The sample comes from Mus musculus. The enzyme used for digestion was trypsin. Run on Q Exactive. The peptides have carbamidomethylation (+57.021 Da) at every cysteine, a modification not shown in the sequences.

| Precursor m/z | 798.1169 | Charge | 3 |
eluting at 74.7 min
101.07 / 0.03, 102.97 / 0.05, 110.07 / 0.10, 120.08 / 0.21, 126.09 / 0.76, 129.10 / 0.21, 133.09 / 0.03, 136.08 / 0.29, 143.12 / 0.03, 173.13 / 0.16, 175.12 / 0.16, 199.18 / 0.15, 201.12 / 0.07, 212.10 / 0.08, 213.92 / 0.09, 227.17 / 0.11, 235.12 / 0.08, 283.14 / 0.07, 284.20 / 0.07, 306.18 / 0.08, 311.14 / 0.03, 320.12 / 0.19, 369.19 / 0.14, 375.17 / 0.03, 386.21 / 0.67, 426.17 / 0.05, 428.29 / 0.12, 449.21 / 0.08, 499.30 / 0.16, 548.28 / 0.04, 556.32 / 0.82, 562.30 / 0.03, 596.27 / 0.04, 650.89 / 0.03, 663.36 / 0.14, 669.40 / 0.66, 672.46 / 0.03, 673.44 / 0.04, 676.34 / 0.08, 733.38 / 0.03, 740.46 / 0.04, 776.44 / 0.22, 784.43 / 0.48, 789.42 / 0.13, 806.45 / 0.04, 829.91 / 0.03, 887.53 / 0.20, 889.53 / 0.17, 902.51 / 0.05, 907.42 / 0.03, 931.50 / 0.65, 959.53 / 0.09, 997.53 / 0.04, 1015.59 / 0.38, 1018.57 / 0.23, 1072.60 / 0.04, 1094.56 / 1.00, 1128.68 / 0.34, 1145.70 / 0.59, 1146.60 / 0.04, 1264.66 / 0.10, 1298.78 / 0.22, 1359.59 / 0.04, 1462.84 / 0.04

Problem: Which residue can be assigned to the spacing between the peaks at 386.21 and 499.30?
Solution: A residue mass of 113.08, that of leucine or isoleucine (L/I), matches the observed gap of 113.09.

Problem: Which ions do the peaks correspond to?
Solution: 175.12 (y1), 386.21 (y3), 499.30 (y4), 556.32 (y5), 669.40 (y6), 784.43 (y7), 931.50 (y8), 1094.56 (y9), 1264.66 (y10), 227.17 (b2), 673.44 (b6), 887.53 (b8), 1015.59 (b9), 1128.68 (b10), 1298.78 (b11), 369.19 (y3-NH3), 199.18 (a2), 212.10 (internal PN), 235.12 (internal PH), 283.14 (internal YF-CO), 284.20 (internal LK[Acetyl]), 311.14 (internal YF), 426.17 (internal YFD), 449.21 (internal PHVD), 548.28 (internal PHVDV), 596.27 (internal K[Acetyl]YFD), 676.34 (internal PHVDVQ), 101.07 (Imm-Q), 110.07 (Imm-H), 120.08 (Imm-F), 126.09 (Imm-K(ac)-NH3), 136.08 (Imm-Y), 143.12 (Imm-K(ac))

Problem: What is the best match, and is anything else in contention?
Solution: LILPHVDVQLK[Acetyl]YFDLGLPNR (confident)

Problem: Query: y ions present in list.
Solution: y1, y3, y4, y5, y6, y7, y8, y9 and y10.